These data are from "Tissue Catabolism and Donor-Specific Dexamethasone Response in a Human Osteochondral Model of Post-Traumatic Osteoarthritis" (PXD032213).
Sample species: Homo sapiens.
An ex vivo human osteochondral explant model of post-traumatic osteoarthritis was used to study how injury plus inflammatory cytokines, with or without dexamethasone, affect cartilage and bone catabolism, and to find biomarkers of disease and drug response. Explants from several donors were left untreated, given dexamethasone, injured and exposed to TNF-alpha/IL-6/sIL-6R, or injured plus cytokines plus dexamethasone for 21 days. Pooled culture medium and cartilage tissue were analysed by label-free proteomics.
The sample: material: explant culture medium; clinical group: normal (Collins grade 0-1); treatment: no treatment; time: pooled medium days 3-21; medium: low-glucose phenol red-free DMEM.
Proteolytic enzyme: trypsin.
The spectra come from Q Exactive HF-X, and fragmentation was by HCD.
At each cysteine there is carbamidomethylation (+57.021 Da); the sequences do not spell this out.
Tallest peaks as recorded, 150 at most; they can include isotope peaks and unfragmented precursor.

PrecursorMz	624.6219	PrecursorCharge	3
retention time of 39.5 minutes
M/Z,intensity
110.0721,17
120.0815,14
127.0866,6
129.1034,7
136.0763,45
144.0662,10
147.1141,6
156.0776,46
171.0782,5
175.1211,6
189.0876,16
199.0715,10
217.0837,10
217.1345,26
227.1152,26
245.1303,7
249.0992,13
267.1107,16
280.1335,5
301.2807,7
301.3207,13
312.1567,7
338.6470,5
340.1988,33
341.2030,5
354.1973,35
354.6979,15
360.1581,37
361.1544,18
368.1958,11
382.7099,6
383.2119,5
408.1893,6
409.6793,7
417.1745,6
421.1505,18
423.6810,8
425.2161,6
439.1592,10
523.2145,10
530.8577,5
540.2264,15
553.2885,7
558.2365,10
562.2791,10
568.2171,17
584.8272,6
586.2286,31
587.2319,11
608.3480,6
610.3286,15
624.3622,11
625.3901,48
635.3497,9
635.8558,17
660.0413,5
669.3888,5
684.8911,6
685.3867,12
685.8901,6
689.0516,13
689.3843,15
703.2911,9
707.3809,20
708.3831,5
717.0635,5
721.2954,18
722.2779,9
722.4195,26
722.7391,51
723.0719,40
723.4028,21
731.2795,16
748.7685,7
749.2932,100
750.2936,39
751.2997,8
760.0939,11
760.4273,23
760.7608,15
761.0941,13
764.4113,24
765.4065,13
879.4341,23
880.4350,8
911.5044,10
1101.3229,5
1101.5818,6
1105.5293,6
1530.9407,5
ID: EHGDFYPFDGPGNVLAH - 0.99
Calculated mass: 1870.8275 Da; Precursor mass error: +8.8 ppm; Matched intensity: 55%; Bonds covered: 12 of 16; Residues whose order the peaks leave open: E1-H2, G3-D4, G12-V14
Ion assignments: 110.0721 -> Imm-H; 120.0815 -> Imm-F; 136.0763 -> Imm-Y; 156.0776 -> y1; 217.1345 -> internal-PF-CO; 227.1152 -> y2; 245.1303 -> internal-PF; 249.0992 -> b2-H2O; 267.1107 -> b2; 340.1988 -> y3; 341.2030 -> y3 13C; 354.1973 -> y7(2+); 354.6979 -> y7(2+) 13C; 360.1581 -> internal-PFD; 368.1958 -> internal-PGNV; 382.7099 -> y8(2+); 383.2119 -> y8(2+) 13C; 421.1505 -> b4-H2O; 423.6810 -> b7(2+); 439.1592 -> b4; 553.2885 -> y11-H2O(2+); 558.2365 -> a5; 562.2791 -> y11(2+); 568.2171 -> b5-H2O; 586.2286 -> b5; 587.2319 -> b5 13C; 610.3286 -> y6; 707.3809 -> y7; 708.3831 -> y7 13C; 721.2954 -> a6; 731.2795 -> b6-H2O; 749.2932 -> b6; 750.2936 -> b6 13C; 751.2997 -> b6 13C2; 764.4113 -> y8; 879.4341 -> y9; 880.4350 -> y9 13C; 1105.5293 -> y11-H2O